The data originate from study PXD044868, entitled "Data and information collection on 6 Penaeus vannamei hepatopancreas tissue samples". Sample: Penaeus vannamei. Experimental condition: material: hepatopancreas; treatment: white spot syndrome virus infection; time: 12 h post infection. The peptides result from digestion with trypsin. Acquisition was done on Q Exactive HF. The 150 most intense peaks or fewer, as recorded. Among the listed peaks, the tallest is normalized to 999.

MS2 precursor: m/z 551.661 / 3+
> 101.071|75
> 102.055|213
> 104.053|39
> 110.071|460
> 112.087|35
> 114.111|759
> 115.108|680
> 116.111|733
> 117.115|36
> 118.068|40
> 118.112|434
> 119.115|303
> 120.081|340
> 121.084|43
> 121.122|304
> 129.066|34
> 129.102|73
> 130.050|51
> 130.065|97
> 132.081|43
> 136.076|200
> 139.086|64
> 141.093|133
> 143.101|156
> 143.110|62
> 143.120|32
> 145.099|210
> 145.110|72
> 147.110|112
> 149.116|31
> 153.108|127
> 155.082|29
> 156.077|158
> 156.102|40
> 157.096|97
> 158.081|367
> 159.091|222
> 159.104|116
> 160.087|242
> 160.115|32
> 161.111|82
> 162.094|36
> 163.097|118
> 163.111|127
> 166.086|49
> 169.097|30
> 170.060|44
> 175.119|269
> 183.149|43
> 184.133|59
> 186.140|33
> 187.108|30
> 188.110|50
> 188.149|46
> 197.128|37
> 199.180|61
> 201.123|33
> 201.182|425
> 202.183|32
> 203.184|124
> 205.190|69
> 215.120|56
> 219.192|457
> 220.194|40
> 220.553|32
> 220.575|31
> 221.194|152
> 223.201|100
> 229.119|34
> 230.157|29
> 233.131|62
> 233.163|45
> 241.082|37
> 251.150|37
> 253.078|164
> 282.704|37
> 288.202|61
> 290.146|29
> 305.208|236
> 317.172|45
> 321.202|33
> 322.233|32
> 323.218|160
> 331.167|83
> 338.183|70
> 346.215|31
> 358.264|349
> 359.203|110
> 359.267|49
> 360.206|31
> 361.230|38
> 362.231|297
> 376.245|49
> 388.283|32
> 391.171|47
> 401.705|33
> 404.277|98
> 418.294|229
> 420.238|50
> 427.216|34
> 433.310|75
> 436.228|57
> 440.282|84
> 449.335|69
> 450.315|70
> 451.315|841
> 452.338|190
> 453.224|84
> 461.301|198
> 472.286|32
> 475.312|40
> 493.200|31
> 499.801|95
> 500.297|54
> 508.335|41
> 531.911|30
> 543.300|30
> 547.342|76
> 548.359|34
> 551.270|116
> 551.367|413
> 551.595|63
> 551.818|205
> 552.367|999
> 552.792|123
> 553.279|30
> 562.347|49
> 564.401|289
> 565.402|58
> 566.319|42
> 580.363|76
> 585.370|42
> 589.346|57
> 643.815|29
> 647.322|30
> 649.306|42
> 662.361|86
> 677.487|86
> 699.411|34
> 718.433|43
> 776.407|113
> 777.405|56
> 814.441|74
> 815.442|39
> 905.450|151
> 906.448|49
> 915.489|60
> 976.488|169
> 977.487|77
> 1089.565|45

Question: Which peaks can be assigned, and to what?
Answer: y1 at 451.32, reporter ion at 114.11, reporter ion at 116.11, reporter ion at 115.11, reporter ion at 118.11, reporter ion at 121.12, reporter ion at 119.12, y2 at 564.40, b1 at 418.29, immonium E at 102.06, b6 at 976.49, b5 at 905.45, b4 at 776.41, b3 at 662.36, y3 at 677.49, b6 M+1 at 977.49, b2 at 547.34, y1-H2O at 433.31, y2 M+1 at 565.40, b4 M+1 at 777.41, b5 M+1 at 906.45, b7 at 1089.57, y2²⁺ at 282.70, reporter ion at 117.12

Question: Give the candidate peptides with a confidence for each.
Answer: [+304.2054]-LEDNEALIK[+304.2054] [very strong]

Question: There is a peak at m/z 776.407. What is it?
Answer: m/z 776.407 corresponds to b4, i.e. the first 4 residues (LEDN), charge 1+.

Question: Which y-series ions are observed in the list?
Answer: y1, y2 and y3.

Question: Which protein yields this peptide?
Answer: Signal recognition particle 54 kDa protein (C7M84_002127, A0A3R7SWX2), residues 312 to 320.

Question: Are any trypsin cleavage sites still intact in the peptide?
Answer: None were missed.